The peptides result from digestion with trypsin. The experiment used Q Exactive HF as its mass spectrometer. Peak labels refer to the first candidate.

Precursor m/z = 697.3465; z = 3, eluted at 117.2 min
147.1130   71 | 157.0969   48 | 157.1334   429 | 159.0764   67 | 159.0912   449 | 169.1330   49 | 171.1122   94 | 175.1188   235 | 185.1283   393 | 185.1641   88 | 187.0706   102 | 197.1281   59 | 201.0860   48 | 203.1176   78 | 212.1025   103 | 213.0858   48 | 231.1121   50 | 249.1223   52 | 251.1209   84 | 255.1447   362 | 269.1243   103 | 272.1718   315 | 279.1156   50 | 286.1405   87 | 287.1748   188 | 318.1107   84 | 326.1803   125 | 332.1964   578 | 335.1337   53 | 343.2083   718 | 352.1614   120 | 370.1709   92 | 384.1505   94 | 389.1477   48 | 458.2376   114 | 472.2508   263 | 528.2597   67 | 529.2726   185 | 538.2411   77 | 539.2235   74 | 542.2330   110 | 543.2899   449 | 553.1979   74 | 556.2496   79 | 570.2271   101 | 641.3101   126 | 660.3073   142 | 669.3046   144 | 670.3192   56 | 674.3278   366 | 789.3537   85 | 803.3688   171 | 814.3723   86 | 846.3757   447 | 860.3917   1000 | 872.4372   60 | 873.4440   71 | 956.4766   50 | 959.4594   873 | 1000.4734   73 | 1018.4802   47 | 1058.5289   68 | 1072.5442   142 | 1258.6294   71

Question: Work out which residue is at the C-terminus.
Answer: Arginine, R.

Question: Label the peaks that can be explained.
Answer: 175.1188 is y1 +R, 272.1718 is y2 +P, 343.2083 is y3 +A, 472.2508 is y4 +E, 543.2899 is y5 +A, 803.3688 is y7 +EM, 860.3917 is y8 +G, 959.4594 is y9 +V, 1072.5442 is y10 +I, 1258.6294 is y11 +W, 185.1283 is b2 +AI, 332.1964 is b3 +F, 674.3278 is b6 +MPN, 1018.4802 is b9 +GTW, 255.1447 is y2-NH3, 326.1803 is y3-NH3, 528.2597 is y10-NH3^2+, 1000.4734 is b9-H2O, 157.1334 is a2, 157.0969 is internal-VG, 159.0764 is internal-GT, 187.0706 is internal-GE, 201.0860 is internal-AE, 212.1025 is internal-PN, 251.1209 is internal-FM-CO, 269.1243 is internal-PNG, 279.1156 is internal-FM, 286.1405 is internal-VGE, 318.1107 is internal-GEM, 370.1709 is internal-PNGT, 389.1477 is internal-GEMA, 458.2376 is internal-GTWI, 556.2496 is internal-PNGTW, 159.0912 is immonium W

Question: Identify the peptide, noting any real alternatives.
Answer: {"AIFMPNGTWIVGEMAEAPR": "almost certain"}

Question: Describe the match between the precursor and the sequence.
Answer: Taking 697.3448 as the calculated m/z, the error equals +2.5 ppm.

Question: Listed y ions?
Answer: y1, y2, y3, y4, y5, y7, y8, y9, y10 and y11.

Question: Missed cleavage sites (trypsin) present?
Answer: It has none.

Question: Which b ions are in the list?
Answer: b2, b3, b6 and b9.